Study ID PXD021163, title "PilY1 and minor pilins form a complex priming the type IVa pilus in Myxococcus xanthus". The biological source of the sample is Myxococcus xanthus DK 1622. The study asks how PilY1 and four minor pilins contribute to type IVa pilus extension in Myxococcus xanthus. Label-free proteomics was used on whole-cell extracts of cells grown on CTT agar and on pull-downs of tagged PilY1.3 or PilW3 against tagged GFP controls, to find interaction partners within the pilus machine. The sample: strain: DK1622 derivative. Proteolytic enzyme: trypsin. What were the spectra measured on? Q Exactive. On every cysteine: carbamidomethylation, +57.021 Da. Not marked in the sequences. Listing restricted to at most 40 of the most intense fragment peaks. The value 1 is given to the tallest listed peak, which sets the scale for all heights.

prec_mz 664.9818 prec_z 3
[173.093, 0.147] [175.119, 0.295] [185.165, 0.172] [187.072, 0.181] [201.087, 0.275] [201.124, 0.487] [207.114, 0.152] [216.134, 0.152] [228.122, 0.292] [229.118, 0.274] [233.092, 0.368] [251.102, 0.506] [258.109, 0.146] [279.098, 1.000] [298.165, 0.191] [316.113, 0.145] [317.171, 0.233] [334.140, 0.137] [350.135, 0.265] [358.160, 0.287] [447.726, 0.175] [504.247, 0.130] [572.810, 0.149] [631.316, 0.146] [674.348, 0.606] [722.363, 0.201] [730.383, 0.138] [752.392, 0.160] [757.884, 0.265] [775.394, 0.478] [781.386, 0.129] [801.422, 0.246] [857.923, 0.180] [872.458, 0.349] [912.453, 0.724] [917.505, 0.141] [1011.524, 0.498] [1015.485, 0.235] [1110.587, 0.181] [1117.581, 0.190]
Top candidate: YDAEAGEFVVHTPTETAR - 99%
Modifications: none; Monoisotopic mass: 1991.9225 Da; Matched intensity: 58%; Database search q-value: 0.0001; Source protein: acyl-CoA oxidase (MXAN_6432, Q1CYG7); Location: 191-208
Peak labels: [(175.12, "y1"), (674.35, "y6"), (775.39, "y7"), (912.45, "y8"), (1011.52, "y9"), (1110.59, "y10"), (722.36, "y13²⁺"), (757.88, "y14²⁺"), (857.92, "y16²⁺"), (279.10, "b2"), (350.14, "b3"), (447.73, "y8-H2O²⁺"), (251.10, "a2"), (173.09, "internal TA"), (187.07, "internal DA"), (201.09, "internal AE"), (258.11, "internal EAG"), (316.11, "internal DAE"), (334.14, "internal GEF")]